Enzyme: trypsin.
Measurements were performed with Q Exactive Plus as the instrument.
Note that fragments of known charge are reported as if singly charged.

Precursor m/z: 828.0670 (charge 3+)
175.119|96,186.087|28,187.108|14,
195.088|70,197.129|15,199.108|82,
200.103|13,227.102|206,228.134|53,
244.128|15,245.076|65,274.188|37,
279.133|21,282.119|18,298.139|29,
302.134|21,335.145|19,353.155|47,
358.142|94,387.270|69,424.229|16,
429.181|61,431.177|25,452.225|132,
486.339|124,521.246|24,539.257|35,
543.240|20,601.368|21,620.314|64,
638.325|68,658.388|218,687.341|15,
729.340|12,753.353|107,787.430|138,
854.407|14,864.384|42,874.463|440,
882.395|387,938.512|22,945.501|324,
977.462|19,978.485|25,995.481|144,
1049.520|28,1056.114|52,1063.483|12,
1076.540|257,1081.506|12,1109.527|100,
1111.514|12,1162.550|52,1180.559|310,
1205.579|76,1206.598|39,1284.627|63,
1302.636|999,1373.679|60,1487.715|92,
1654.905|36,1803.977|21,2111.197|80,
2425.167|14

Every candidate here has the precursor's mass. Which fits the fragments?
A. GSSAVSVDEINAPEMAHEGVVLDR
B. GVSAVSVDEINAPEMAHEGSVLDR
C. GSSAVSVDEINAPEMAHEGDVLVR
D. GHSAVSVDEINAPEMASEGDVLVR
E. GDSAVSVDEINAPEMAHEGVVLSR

Candidate D. Count of matched b and y ions: 5 for A, 4 for B, 8 for C, 27 for D and 3 for E.

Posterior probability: 0.99
Labelled peaks:
* 175.119 = y1
* 186.087 = NA internal
* 187.108 = VS internal
* 195.088 = b2
* 199.108 = PE-28 internal
* 227.102 = PE internal
* 228.134 = IN internal
* 245.076 = DE internal
* 274.188 = y2
* 282.119 = b3
* 298.139 = APE internal
* 302.134 = SVD internal
* 335.145 = b4-18
* 353.155 = b4
* 358.142 = PEM internal
* 387.270 = y3
* 424.229 = a5
* 429.181 = APEM internal
* 431.177 = SVDE internal
* 452.225 = b5
* 486.339 = y4
* 521.246 = b6-18
* 539.257 = b6
* 601.368 = y5
* 620.314 = b7-18
* 638.325 = b7
* 658.388 = y6
* 687.341 = y13(2+)
* 753.353 = b8
* 787.430 = y7
* 864.384 = b9-18
* 874.463 = y8
* 882.395 = b9
* 945.501 = y9
* 977.462 = b10-18
* 995.481 = b10
* 1076.540 = y10
* 1109.527 = b11
* 1162.550 = b12-18
* 1180.559 = b12
* 1205.579 = y11
* 1284.627 = y12-18
* 1302.636 = y12
* 1373.679 = y13
* 1487.715 = y14
* 2425.167 = y23